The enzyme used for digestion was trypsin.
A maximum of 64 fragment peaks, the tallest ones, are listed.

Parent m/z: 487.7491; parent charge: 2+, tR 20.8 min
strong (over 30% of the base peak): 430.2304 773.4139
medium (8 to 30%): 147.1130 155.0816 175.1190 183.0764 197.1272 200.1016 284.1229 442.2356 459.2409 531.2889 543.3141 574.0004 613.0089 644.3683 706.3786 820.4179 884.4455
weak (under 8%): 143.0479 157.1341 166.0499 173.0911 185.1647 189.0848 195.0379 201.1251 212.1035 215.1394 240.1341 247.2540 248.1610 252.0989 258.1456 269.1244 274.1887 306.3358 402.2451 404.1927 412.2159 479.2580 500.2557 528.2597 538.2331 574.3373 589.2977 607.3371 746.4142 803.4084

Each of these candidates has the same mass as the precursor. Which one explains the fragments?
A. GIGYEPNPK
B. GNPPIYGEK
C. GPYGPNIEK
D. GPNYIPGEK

Option D. Matched b and y ion counts: 2 for A, 5 for B, 4 for C and 8 for D.

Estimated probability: 99%
What each peak is: y1 +K at 147.1130; y4 +PGE at 430.2304; y5 +I at 543.3141; y6 +Y at 706.3786; y7 +N at 820.4179; y8^2+ +P at 459.2409; b2 +GP at 155.0816; b3 +N at 269.1244; y2-H2O at 258.1456; y4-H2O at 412.2159; b3-NH3 at 252.0989; internal PN at 212.1035; internal PGE at 284.1229